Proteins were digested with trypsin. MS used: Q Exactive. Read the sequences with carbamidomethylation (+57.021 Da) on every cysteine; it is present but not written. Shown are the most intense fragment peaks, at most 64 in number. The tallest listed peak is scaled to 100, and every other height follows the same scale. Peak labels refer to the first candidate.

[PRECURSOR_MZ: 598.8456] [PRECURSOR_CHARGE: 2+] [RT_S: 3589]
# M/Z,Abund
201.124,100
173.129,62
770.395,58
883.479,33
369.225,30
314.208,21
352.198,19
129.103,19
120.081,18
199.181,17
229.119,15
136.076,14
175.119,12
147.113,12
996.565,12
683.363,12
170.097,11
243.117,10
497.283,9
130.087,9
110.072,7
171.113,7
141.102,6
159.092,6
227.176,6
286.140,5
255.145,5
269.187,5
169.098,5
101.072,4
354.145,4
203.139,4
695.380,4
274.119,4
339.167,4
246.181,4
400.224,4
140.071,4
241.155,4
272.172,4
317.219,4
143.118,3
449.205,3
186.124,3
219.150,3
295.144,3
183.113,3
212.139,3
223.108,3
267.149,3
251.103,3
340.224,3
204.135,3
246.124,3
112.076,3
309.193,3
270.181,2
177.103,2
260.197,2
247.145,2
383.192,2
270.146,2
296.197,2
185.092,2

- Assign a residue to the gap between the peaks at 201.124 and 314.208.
  The interval measures 113.084 and matches leucine or isoleucine (L/I), residue mass 113.084.

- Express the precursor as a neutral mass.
  Take the m/z, subtract 1.00728, multiply what remains by 2, and you get 1195.677 Da.

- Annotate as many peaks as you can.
  175.119 -> y_1 +R; 272.172 -> y_2 +P; 369.225 -> y_3 +P; 497.283 -> y_4 +Q; 683.363 -> y_5 +W; 770.395 -> y_6 +S; 883.479 -> y_7 +I; 996.565 -> y_8 +L; 201.124 -> b_2 +SL; 314.208 -> b_3 +L; 255.145 -> y_2-NH3; 352.198 -> y_3-NH3; 183.113 -> b_2-H2O; 296.197 -> b_3-H2O; 173.129 -> a_2; 199.181 -> LL-CO internal; 227.176 -> LL internal; 246.124 -> SW-CO internal; 274.119 -> SW internal; 101.072 -> imm. Q; 159.092 -> imm. W

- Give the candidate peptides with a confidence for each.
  {"SLLISWQPPR": "high, 99%"}

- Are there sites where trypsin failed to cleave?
  None were missed.

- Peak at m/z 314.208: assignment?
  Identity of m/z 314.208: b_3 - the first 3 residues (SLL), charge 1+.

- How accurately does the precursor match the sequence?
  Calc. m/z 598.8429, error +4.4 ppm.

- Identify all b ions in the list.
  b2 and b3.